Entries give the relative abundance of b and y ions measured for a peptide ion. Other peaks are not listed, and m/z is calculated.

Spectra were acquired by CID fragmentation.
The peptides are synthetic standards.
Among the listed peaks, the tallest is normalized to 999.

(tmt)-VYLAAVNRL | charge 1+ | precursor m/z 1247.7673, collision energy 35
492.302 320 b2+
501.314 20 y4+
572.352 40 y5+
605.386 539 b3+
643.389 50 y6+
676.423 809 b4+
747.460 999 b5+
756.473 40 y7+
846.529 769 b6+
919.536 50 y8+
960.572 360 b7+
1116.673 539 b8+

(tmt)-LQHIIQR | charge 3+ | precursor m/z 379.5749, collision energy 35
175.119 180 y1+
265.176 70 y4++
303.178 170 y2+
304.690 559 b3++
333.706 240 y5++
343.254 110 b1+
361.232 559 b4++
397.735 30 y6++
416.262 999 y3+
417.774 290 b5++
471.313 460 b2+
481.803 80 b6++
529.346 420 y4+
608.372 400 b3+
666.405 20 y5+

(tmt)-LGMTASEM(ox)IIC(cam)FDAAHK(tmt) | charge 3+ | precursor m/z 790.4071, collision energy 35
257.171 125 y2++
328.208 125 y4++
343.254 125 b1+
376.276 874 y1+
385.722 125 y5++
459.256 125 y6++
513.335 999 y2+
531.316 250 b3+
539.271 375 y7++
584.372 624 y3+
595.813 250 y8++
632.364 250 b4+
652.355 125 y9++
655.409 500 y4+
703.401 624 b5+
725.873 125 y10++
770.436 999 y5+
917.504 500 y6+
919.476 500 b7+
997.473 375 b16++
1013.984 125 y16++
1066.511 624 b8+
1077.535 999 y7+
1179.595 500 b9+
1190.619 250 y8+
1292.679 375 b10+

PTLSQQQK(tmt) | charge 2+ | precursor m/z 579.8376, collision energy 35
199.108 58 b2+
312.192 105 b3+
376.276 906 y1+
380.729 128 y4++
399.224 163 b4+
424.245 163 y5++
480.787 186 y6++
504.334 999 y2+
527.282 325 b5+
531.311 546 y7++
632.393 871 y3+
655.341 244 b6+
760.451 488 y4+
783.400 186 b7+
847.484 918 y5+
960.568 209 y6+
1061.615 35 y7+

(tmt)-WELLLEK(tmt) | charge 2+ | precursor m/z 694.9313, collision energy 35
376.276 858 y1+
416.250 414 b1+
487.310 91 y6++
505.318 666 y2+
545.292 999 b2+
618.402 959 y3+
658.376 666 b3+
731.486 596 y4+
771.460 605 b4+
844.570 545 y5+
884.544 293 b5+
973.613 333 y6+
1013.587 222 b6+

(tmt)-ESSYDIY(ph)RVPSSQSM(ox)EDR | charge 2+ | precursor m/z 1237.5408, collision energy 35
359.213 50 b1+
446.245 20 b2+
533.277 30 b3+
566.224 10 y4+
653.256 40 y5+
654.304 10 y11++
696.340 70 b4+
760.355 10 b10++
775.819 20 y12++
781.315 30 y6+
811.367 999 b5+
832.361 20 y13++
868.346 50 y7+
889.874 20 y14++
911.417 10 b13++
924.451 110 b6+
954.933 20 b14++
955.379 20 y8+
971.406 40 y15++
1014.922 10 y16++
1028.450 10 b15++
1052.431 659 y9+
1058.438 270 y17++
1092.972 90 b16++
1150.485 230 b17++
1151.500 140 y10+
1167.481 629 b7+
1307.601 40 y11+
1323.582 140 b8+
1422.650 559 b9+
1519.703 60 b10+
1550.630 60 y12+
1606.735 30 b11+
1663.715 370 y13+
1693.767 10 b12+
1778.741 30 y14+
1821.826 40 b13+
1941.805 20 y15+

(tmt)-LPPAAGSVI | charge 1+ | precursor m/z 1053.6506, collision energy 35
343.254 30 b1+
608.397 40 b4+
614.351 30 y7+
679.434 50 b5+
711.404 999 y8+
736.456 20 b6+
823.488 80 b7+
922.556 180 b8+

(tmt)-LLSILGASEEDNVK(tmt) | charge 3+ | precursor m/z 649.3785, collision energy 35
343.254 24 b1+
376.276 999 y1+
417.232 24 y5++
456.338 36 b2+
475.344 156 y2+
481.753 36 y6++
525.269 120 y7++
543.370 24 b3+
589.387 132 y3+
656.454 84 b4+
702.383 24 y11++
704.414 144 y4+
745.899 24 y12++
769.539 156 b5+
802.441 24 y13++
826.560 48 b6+
833.457 72 y5+
897.597 277 b7+
962.499 24 y6+
984.629 36 b8+
1113.672 24 b9+